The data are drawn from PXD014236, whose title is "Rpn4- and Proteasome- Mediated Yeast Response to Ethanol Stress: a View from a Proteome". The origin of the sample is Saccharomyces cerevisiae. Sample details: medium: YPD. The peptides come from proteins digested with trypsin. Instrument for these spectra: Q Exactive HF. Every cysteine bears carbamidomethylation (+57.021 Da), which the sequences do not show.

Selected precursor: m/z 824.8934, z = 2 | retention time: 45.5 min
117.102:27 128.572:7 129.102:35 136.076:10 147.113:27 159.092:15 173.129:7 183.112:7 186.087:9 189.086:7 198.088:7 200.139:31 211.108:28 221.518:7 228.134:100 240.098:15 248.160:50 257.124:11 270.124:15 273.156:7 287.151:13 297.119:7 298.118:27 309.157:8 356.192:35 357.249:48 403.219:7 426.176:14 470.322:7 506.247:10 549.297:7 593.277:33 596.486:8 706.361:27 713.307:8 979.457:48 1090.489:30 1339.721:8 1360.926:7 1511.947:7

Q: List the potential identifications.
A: VQQWQSGELSEETK (confidence 99%)

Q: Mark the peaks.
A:
228.134,b2+
248.160,y2+
979.457,y9+
356.192,b3+
129.102,y1-H2O+
593.277,y5+
200.139,a2+
1090.489,y10-NH3+
211.108,b2-NH3+
147.113,y1+
706.361,y6+
159.092,imm. W
257.124,QQ internal
506.247,y4+

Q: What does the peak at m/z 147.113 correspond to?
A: m/z 147.113 corresponds to y1+, i.e. the last residue (K), charge 1+.

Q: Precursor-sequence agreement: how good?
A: Error -1.1 ppm vs. calculated m/z 824.8943.

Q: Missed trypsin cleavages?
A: No site was missed.

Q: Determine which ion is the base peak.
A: m/z 228.134, ion b2+, the first 2 residues (VQ), charge 1+.